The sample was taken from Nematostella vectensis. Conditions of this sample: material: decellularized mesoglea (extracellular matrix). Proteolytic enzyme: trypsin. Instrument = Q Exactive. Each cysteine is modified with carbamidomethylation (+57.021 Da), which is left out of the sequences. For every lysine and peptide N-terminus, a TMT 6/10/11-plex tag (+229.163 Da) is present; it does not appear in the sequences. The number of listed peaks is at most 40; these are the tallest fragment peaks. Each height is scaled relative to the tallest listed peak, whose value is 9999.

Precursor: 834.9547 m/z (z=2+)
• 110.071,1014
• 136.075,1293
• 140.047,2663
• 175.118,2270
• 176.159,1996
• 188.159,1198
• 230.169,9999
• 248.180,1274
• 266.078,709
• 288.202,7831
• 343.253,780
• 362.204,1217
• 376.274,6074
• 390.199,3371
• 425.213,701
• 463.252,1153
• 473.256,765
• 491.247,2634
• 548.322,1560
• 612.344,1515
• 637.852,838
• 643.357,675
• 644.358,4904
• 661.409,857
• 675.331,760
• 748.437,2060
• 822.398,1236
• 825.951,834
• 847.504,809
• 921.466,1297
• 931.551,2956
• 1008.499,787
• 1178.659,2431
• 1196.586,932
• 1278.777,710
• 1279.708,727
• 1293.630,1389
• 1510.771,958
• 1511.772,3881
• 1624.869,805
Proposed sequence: CTPSFVSLGDK
Match confidence: firm
Could also be: none in contention
Formula: C68[13C]8H123N15[15N]2O22S
Calculated mass: 1667.8958 Da
Precursor error: -0.6 ppm
Backbone bonds with an ion: 8 of 10
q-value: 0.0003
Organism: Nematostella vectensis
Order not shown by the fragments: P3-S4, G9-D10
Interpreted peaks:
y1 +K	376.274
y3 +GD	548.322
y4 +L	661.409
y5 +S	748.437
y6 +V	847.504
y9 +PSF	1178.659
y10 +T	1279.708
b1 +C	390.199
b2 +T	491.247
b4 +PS	675.331
b5 +F	822.398
b6 +V	921.466
b7 +S	1008.499
b10 +LGD	1293.630
a1	362.204
a2	463.252
p-H2O^2	825.951
tag ion	230.169